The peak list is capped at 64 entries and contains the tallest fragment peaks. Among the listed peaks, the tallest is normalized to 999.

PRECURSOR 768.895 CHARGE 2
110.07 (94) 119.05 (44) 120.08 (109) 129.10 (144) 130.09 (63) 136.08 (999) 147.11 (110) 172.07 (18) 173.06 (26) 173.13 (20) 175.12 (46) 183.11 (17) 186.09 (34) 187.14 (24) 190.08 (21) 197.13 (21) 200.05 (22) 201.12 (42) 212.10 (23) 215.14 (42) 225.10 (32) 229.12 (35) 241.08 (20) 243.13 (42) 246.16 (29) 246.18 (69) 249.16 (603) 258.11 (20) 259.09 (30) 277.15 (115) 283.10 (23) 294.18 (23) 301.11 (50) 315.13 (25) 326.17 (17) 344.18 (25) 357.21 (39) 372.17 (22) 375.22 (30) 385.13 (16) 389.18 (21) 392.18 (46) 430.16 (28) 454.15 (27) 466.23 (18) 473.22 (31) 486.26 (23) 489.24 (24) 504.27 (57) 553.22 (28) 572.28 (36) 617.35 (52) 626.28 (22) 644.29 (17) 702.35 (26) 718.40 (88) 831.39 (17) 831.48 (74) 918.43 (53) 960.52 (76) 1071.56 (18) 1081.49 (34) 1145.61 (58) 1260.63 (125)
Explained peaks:
- 129.10: y1-H2O+
- 130.09: y1-NH3+
- 136.08: Y immonium
- 147.11: y1+
- 173.06: internal DG
- 186.09: internal GQ
- 187.14: internal LT-CO
- 197.13: internal LT-H2O
- 201.12: internal LD-CO
- 215.14: internal LT
- 229.12: internal LD
- 243.13: internal EL
- 249.16: a2+
- 258.11: internal QE
- 277.15: b2+
- 301.11: internal DGQ
- 315.13: internal GQE
- 326.17: internal ELT-H2O
- 344.18: internal ELT
- 392.18: b3+
- 430.16: internal DGQE
- 486.26: y4-H2O+
- 504.27: y4+
- 617.35: y5+
- 718.40: y6+
- 831.48: y7+
- 960.52: y8+
- 1071.56: y9-NH3+
- 1145.61: y10+
- 1260.63: y11+
Hits:
1. YLDGQELTIDEIK - 0.98
Chemical formula: C68H109N15O25
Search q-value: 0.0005

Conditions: The digest was prepared with trypsin. Note that the data were acquired on Q Exactive with HCD fragmentation.